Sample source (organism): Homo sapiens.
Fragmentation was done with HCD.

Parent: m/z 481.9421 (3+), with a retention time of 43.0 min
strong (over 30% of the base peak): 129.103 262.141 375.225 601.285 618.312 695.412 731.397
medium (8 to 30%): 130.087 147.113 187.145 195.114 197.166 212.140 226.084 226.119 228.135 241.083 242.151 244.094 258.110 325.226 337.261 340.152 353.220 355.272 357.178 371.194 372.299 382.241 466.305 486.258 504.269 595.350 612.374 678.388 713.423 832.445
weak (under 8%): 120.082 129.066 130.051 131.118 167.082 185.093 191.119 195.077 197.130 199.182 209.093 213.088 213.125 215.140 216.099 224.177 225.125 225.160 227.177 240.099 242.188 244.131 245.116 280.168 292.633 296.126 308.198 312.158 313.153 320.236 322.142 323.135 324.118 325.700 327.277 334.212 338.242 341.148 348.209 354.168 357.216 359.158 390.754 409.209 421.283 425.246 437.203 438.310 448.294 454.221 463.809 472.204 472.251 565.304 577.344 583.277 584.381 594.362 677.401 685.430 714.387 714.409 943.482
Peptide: KILQETLNELDK (very high, 99%)
Mods: none
Chemical formula: C63H110N16O22
Precursor error: +4.4 ppm
Backbone bonds with an ion: 9 of 11
Taxon: Homo sapiens
Measured neutral mass: 1442.804 Da
Ions assigned: y5 618.312 | y1-18 129.103 | y2 262.141 | y6 731.397 | y3 375.225 | y5-17 601.285 | b6-18 695.412 | y1 147.113 | internal NE 244.094 | y4 504.269 | y4-18 486.258 | internal LNE 357.178 | internal LQ 242.151 | b3 355.272 | b6 713.423 | y1-17 130.087 | b4-17 466.305 | b5 612.374 | internal NE-18 226.084 | y7 832.445 | internal TL-28 187.145 | internal LQE 371.194 | b3-18 337.261 | b5-17 595.350 | internal QE 258.110 | internal LN 228.135 | internal IL-28 199.182 | internal QET-18 341.148 | b2 242.188 | y2-18 244.131 | a3 327.277 | internal NE-28 216.099 | b2-18 224.177 | b3-17 338.242 | internal NELD 472.204 | b2-17 225.160 | internal IL 227.177 | internal QET 359.158 | a6 685.430 | a5 584.381 | y2-17 245.116 | b5-18 594.362 | internal QE-18 240.099 | internal TL 215.140 | internal TL-18 197.130 | y8-18 943.482 | b6(2+) 357.216 | b6-18(2+) 348.209